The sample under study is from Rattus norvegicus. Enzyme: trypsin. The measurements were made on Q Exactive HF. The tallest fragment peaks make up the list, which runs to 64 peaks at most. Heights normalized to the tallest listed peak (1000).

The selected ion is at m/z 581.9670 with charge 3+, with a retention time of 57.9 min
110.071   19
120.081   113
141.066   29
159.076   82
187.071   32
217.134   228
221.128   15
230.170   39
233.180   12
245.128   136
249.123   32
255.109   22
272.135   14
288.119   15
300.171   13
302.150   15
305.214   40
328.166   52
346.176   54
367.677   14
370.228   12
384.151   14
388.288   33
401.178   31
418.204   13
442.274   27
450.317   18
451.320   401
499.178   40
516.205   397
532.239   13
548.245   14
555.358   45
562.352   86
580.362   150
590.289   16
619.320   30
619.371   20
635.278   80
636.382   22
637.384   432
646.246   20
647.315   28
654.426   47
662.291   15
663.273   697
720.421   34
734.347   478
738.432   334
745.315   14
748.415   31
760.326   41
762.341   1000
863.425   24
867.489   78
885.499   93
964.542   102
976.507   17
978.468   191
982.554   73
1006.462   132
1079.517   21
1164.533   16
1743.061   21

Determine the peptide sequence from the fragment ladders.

The uncharged mass of the precursor at m/z 581.9670 (3+) is 1742.879 Da.

Start at 19.018 (water plus a proton) and follow the y series from the C-terminus:
y1 451.320: +432.302 = K(+304.21)
y2 580.362: +129.042 = E
y3 637.384: +57.022 = G
y4 738.432: +101.048 = T
y5 885.499: +147.067 = F
y6 982.554: +97.055 = P
MH+ - last y ion: 761.33 = a gap of unknown composition

The b ladder begins at 1.007 (a proton) and is read from the N-terminus:
b2 272.135: +271.128 = possibly D + R (order not shown)
b3 401.178: +129.043 = E
b4 516.205: +115.027 = D
b5 663.273: +147.068 = F
b6 762.341: +99.068 = V
b8 1006.462: +244.121 = possibly F + P, or L/I + M (order not shown)
b10 1164.533: +158.071 = possibly A + S, or G + T (order not shown)
Last b -> MH+ - H2O (whole peptide): 561.34 = possibly E + K(+304.21) (order not shown)

These steps get as far as (271.128 Da)EDFVPFTGEK(tmtpro), leaving the gaps open.

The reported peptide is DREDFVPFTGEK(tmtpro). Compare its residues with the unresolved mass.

The gap of 271.128 is DR, calculated 271.128.
Total: 1742.880 Da calculated, 1742.879 Da from the precursor.

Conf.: 99%
Fragment annotation: imm. F = 120.081, internal-TG-H2O = 141.066, internal-TG = 159.076, internal-GE = 187.071, internal-PF-CO = 217.134, internal-FT-CO = 221.128, internal-PF = 245.128, internal-FT = 249.123, b2-NH3+ = 255.109, b2+ = 272.135, internal-TGE = 288.119, intact tag = 305.214, internal-PFT-H2O = 328.166, internal-PFT = 346.176, b3-NH3+ = 384.151, b3+ = 401.178, y1+ = 451.320, b4-NH3+ = 499.178, b4+ = 516.205, internal-PFTGE = 532.239, internal-REDF = 548.245, y2-H2O+ = 562.352, y2+ = 580.362, y3-H2O+ = 619.371, a5+ = 635.278, y3+ = 637.384, b5-NH3+ = 646.246, b5+ = 663.273, y4-H2O+ = 720.421, a6+ = 734.347, y4+ = 738.432, b6-NH3+ = 745.315, b6+ = 762.341, y5-H2O+ = 867.489, y5+ = 885.499, y6-H2O+ = 964.542, a8+ = 978.468, y6+ = 982.554, b8+ = 1006.462, b10+ = 1164.533